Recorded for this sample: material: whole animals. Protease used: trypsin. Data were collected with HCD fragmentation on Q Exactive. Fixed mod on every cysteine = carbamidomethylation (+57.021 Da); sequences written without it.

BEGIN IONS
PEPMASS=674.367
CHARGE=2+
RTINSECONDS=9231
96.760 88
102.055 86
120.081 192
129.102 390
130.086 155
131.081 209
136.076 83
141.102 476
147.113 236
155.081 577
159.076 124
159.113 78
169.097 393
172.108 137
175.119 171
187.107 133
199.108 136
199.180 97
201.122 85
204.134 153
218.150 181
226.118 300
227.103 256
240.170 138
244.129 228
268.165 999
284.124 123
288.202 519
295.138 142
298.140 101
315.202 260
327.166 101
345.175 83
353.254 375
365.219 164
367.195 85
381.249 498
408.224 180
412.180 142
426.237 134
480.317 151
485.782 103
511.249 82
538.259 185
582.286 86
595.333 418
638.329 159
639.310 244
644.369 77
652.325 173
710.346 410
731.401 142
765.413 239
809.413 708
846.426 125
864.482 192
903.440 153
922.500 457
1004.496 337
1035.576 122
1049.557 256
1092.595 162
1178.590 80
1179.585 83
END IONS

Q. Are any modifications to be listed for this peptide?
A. The answer is no.

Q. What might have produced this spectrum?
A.
1. SAPGLIVATGNYGK [high]

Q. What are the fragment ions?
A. y1 (147.113) | y2 (204.134) | y3 (367.195) | y5 (538.259) | y6 (639.310) | y7 (710.346) | y8 (809.413) | y9 (922.500) | y10 (1035.576) | y11 (1092.595) | y12++ (595.333) | b2 (159.076) | b5 (426.237) | y1-H2O (129.102) | y1-NH3 (130.086) | y2-NH3 (187.107) | b4-H2O (295.138) | b5-H2O (408.224) | a2 (131.081) | internal APG (226.118) | internal PGL (268.165) | internal PGLI (381.249) | internal PGLIV (480.317) | immonium Y (136.076)
Further peaks fit a co-eluting peptide: APEGQVITADFAK, 2+, precursor 673.85. Ions: b2 (169.097) | y2 (218.150) | b3 (298.140) | y3 (365.219) | b6 (582.286) | y6 (652.325) | y7 (765.413) | y8 (864.482) | y10 (1049.557)